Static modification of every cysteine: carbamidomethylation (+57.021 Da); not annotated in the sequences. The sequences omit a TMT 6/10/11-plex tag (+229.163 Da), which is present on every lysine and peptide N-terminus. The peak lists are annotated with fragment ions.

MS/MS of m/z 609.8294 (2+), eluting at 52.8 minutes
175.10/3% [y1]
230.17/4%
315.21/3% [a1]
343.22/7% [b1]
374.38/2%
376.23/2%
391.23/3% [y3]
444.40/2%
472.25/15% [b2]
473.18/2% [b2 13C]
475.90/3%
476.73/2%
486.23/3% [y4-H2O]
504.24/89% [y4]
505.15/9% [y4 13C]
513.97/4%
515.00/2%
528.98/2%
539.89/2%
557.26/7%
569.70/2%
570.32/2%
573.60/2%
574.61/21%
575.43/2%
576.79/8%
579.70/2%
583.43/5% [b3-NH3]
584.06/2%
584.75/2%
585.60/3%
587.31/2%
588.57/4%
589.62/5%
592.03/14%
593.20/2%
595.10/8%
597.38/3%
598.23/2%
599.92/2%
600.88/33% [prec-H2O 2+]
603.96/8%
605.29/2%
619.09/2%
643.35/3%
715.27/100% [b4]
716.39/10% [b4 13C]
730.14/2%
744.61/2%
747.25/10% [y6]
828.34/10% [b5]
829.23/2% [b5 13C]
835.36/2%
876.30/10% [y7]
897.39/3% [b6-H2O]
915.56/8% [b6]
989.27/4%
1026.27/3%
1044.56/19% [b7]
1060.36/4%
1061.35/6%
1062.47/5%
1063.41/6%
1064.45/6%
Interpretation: LEQDLSER
Probability: 99%
Theoretical neutral mass: 1217.6455 Da; Error: -1.0 ppm; Explained intensity: 67%; Protein: E3 ubiquitin-protein ligase LRSAM1 (Lrsam1, Q80ZI6); Taxon: Mus musculus; Precursor neutral mass: 1217.644 Da; Residues whose order the peaks leave open: Q3-D4

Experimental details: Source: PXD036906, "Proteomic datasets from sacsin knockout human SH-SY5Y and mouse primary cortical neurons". Sample origin: Mus musculus. The protease here was trypsin. The spectra were recorded with CID fragmentation. Low-resolution MS/MS; allow 0.5 m/z on fragment masses.